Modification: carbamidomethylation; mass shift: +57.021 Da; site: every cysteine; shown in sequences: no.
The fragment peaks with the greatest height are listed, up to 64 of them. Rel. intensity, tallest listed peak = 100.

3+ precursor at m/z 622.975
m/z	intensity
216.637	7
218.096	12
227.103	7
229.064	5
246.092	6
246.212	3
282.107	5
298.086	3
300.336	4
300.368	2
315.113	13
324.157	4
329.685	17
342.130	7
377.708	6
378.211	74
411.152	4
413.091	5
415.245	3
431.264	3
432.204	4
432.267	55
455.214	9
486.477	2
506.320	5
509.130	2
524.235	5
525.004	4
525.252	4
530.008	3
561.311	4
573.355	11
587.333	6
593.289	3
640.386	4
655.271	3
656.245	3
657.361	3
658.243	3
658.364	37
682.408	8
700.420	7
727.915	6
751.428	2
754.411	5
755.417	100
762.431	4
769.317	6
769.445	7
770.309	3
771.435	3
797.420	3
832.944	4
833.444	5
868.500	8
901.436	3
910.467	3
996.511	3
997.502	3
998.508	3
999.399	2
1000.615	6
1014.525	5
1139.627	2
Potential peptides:
* NMS[+79.9663]PDEIK[+4.0251]IPPEPPGR[+6.0201], secure, 99%
Calculated monoisotopic mass: 1865.8992 Da; Matched intensity: 75%; From protein: SAP30-binding protein (SAP30BP, Q9UHR5); Observed mass: 1865.903 Da
Assigned peaks: 216.64 y4++ | 218.10 a2+ | 227.10 internal PE | 229.06 b2-NH3+ | 246.09 b2+ | 246.21 internal IK[+4.0251] | 315.11 b3-H3PO4+ | 324.16 internal PPE | 329.69 y6++ | 342.13 internal PDE | 378.21 y7++ | 413.09 b3+ | 415.25 y4-NH3+ | 432.27 y4+ | 455.21 internal PDEI | 509.13 internal S[+79.9663]PDE | 561.31 y5+ | 587.33 internal PDEIK[+4.0251] | 658.36 y6+ | 700.42 internal PDEIK[+4.0251]I | 727.92 y13++ | 755.42 y7+ | 762.43 y14-H3PO4++ | 769.32 b7-H3PO4+ | 868.50 y8+ | 901.44 b8-H3PO4+ | 1000.62 y9+ | 1014.53 b9-H3PO4+

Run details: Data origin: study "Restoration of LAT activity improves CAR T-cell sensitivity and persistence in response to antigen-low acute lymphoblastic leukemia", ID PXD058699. Sample: Homo sapiens. Conditions of this sample: strain: Jurkat (CD22BBz CAR clone) co-incubated with NALM6; material: cells; time: 15 min co-incubation; extract: phosphopeptides (TiO2 and Fe-NTA enrichment); fraction: high pH fraction 11. Protease: trypsin. The instrument in this experiment was Q Exactive HF-X; ions were fragmented by HCD.